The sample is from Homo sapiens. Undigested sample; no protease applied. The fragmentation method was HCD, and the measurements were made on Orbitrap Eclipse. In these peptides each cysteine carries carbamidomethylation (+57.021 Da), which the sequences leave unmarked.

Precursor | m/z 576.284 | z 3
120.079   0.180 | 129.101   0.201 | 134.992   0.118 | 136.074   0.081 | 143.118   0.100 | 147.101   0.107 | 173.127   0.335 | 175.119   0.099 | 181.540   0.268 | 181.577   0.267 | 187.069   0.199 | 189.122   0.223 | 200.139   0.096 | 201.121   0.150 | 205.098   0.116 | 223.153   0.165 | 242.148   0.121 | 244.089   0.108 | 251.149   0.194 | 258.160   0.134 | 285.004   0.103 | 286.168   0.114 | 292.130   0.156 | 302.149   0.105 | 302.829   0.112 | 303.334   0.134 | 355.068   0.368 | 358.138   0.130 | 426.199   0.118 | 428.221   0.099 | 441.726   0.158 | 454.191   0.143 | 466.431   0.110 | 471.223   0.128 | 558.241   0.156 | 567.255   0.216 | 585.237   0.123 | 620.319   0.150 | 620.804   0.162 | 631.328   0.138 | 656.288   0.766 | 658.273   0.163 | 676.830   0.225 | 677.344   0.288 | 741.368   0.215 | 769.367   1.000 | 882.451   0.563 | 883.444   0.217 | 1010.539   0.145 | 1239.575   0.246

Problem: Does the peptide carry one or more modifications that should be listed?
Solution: No, none to report.

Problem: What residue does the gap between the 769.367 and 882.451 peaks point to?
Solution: The spacing of 113.084 matches leucine or isoleucine (L/I), whose residue mass is 113.084.

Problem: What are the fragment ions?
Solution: {"189.122": "y2", "223.153": "a2", "251.149": "b2", "441.726": "b8(2+)", "585.237": "b5", "656.288": "b6", "676.830": "b12(2+)", "741.368": "a7", "769.367": "b7", "882.451": "b8", "1239.575": "b11"}

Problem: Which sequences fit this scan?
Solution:
  HLSCSALLQDNIADAV - 99%

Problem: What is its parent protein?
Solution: Lysozyme C (LYZ, P61626), residues 96 to 111.

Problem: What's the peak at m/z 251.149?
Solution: m/z 251.149 is b2: the first 2 residues (HL), charge 1+.

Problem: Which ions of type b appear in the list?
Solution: b2, b5, b6, b7, b8, b11 and b12.